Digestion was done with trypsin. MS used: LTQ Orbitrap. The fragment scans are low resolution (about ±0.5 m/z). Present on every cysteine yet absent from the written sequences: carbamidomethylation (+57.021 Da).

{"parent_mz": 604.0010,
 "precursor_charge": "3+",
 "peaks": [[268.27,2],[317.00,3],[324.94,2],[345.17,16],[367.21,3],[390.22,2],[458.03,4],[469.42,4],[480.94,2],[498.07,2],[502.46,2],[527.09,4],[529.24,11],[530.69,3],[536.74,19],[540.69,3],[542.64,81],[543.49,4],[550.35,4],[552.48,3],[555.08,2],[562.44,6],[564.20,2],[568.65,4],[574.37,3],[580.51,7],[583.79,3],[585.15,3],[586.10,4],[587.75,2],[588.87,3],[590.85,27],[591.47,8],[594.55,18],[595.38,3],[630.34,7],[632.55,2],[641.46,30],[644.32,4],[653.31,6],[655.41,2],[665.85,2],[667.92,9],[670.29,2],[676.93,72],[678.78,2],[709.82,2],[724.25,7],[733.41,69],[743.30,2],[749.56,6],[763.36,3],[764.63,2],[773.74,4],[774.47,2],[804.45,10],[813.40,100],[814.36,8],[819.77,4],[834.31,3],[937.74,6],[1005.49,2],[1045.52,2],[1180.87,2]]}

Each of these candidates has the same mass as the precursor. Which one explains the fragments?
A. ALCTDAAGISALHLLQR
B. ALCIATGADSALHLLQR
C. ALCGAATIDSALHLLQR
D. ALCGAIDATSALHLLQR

Candidate B, ALCIATGADSALHLLQR. Number of matched b and y ions: 9 for A, 15 for B, 10 for C and 10 for D.

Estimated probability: 99%
Interpreted peaks: b3 345.17 | y8++ 469.42 | b10++ 480.94 | y4 or b5 529.24 | y15-H2O+++ 536.74 | y15+++ 542.64 | y10++ 562.44 | y11++ 590.85 | b6 630.34 | y12++ or b13++ 641.46 | y13-H2O++ 667.92 | y13++ 676.93 | y14++ 733.41 | y15-H2O++ 804.45 | y15++ 813.40 | y8 937.74